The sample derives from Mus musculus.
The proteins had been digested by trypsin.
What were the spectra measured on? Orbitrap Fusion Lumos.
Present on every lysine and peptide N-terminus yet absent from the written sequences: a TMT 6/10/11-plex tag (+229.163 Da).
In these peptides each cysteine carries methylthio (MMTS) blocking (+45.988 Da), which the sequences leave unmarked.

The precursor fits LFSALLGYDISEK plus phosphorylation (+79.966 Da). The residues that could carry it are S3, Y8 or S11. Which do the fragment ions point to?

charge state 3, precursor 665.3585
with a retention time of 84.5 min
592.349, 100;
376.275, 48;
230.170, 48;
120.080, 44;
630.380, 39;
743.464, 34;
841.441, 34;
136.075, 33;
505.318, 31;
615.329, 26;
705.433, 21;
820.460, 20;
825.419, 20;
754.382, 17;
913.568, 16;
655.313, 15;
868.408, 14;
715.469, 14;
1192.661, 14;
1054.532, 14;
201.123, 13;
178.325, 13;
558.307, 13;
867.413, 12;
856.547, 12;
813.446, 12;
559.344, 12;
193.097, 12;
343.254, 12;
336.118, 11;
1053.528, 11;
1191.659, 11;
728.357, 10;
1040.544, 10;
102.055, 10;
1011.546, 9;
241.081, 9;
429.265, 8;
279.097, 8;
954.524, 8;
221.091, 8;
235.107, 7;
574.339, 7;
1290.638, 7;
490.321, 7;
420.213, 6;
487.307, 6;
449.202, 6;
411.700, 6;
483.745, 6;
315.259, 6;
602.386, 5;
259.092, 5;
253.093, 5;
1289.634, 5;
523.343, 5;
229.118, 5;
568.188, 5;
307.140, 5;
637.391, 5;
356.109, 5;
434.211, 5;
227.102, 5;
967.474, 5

The site that agrees with b4 at 728.357, b5 at 841.441 and y7 at 1040.544 is S3 and not Y8. y3 at 592.349, y4 at 705.433 and b5 at 841.441: consistent with S3, not with S11. Site = S3; peptide = LFS[+79.9663]ALLGYDISEK.

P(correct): 99%
Peak assignments:
  376.28 y1
  505.32 y2
  592.35 y3
  705.43 y4
  820.46 y5
  1040.54 y7
  343.25 b1
  490.32 b2
  728.36 b4
  841.44 b5
  954.52 b6
  1011.55 b7
  1289.63 b9
  487.31 y2-H2O
  574.34 y3-H2O
  559.34 b3-H3PO4
  630.38 b4-H3PO4
  743.46 b5-H3PO4
  856.55 b6-H3PO4
  913.57 b7-H3PO4
  1191.66 b9-H3PO4
  315.26 a1
  813.45 a5
  193.10 GY-CO internal
  201.12 IS internal
  221.09 GY internal
  229.12 DI internal
  279.10 YD internal
  336.12 GYD internal
  449.20 LGYD internal
  102.06 imm E
  120.08 imm F
  136.08 imm Y
  230.17 intact tag
  1192.66 b9-H3PO4 13C
  1290.64 b9 13C